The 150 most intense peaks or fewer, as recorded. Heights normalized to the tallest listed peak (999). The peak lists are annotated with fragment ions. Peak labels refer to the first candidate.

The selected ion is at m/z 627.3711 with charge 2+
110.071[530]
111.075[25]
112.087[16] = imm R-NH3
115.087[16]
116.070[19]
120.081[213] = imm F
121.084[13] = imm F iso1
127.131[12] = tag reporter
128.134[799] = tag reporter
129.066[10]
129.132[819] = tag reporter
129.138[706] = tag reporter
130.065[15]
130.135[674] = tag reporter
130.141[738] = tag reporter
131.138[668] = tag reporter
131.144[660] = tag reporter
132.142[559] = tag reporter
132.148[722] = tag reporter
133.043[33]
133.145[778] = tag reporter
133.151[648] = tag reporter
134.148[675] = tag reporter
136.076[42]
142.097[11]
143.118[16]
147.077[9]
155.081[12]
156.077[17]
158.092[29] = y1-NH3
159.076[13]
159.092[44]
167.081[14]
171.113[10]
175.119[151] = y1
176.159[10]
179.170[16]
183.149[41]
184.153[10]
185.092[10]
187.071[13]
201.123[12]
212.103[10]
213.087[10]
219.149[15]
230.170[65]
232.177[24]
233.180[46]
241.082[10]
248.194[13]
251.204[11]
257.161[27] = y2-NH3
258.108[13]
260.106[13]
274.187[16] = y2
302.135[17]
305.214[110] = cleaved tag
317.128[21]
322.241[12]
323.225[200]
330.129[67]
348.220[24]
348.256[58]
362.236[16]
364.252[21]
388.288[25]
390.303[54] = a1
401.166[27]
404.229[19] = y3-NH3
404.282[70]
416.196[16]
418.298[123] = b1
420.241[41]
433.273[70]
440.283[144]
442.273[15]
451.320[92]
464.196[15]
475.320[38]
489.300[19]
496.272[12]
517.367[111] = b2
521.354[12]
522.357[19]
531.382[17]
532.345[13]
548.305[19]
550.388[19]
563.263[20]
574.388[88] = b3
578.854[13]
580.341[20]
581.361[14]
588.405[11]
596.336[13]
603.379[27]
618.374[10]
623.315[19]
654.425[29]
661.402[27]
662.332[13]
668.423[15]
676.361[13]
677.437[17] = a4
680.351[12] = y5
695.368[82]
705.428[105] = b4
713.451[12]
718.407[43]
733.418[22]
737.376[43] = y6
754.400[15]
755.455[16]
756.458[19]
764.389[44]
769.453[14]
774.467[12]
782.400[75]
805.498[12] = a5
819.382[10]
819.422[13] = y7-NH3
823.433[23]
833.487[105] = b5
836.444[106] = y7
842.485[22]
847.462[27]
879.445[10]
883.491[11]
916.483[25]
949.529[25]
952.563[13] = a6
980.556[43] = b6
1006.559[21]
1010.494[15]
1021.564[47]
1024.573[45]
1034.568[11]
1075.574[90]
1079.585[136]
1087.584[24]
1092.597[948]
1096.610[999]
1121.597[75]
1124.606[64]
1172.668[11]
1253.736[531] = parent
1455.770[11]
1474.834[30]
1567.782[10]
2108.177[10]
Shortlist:
1) [TMTpro]-IVGMQFVR: secure
Calculated monoisotopic mass: 1252.7287 Da; Mass error: -0.8 ppm; Cleavages seen: 7 of 7; Protein match: Dihydropyrimidine dehydrogenase [NADP(+)] (Dpyd, O89000); Taxon: Rattus norvegicus

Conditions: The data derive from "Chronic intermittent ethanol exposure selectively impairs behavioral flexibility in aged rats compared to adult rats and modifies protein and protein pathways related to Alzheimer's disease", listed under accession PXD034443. Sample from Rattus norvegicus. Sample conditions: material: hippocampus; time: aged (70 weeks old at start); tmt mix: ethanol gavage and water gavage rats; fraction: 19. Proteolysis: trypsin. Spectra were acquired on Q Exactive HF.